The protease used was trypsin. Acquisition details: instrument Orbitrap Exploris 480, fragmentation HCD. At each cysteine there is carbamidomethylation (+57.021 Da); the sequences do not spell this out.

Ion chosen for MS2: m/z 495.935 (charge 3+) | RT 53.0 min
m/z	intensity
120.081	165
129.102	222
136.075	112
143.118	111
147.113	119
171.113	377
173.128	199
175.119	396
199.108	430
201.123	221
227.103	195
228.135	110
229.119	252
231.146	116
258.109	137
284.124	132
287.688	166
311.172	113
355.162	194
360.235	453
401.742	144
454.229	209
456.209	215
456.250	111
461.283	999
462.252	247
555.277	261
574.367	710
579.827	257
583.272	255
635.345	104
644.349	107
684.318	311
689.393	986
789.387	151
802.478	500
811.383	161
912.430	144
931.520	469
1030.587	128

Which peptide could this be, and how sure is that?
TPEGAVELDLTGKR
How sure: 99%

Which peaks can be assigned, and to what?
171.113 is a_2, 175.119 is y_1, 199.108 is b_2, 201.123 is int(VE-28), 227.103 is int(PE), 228.135 is int(GAV), 229.119 is int(VE), 231.146 is y_4^2, 258.109 is int(EGA), 284.124 is int(PEG), 287.688 is y_5^2, 355.162 is int(PEGA), 360.235 is y_3, 401.742 is y_7^2, 454.229 is int(PEGAV), 456.209 is b_5, 461.283 is y_4, 462.252 is y_13^3, 555.277 is b_6, 574.367 is y_5, 579.827 is y_11^2, 583.272 is int(PEGAVE), 635.345 is y_12-18^2, 644.349 is y_12^2, 684.318 is b_7, 689.393 is y_6, 802.478 is y_7, 912.430 is b_9, 931.520 is y_8, 1030.587 is y_9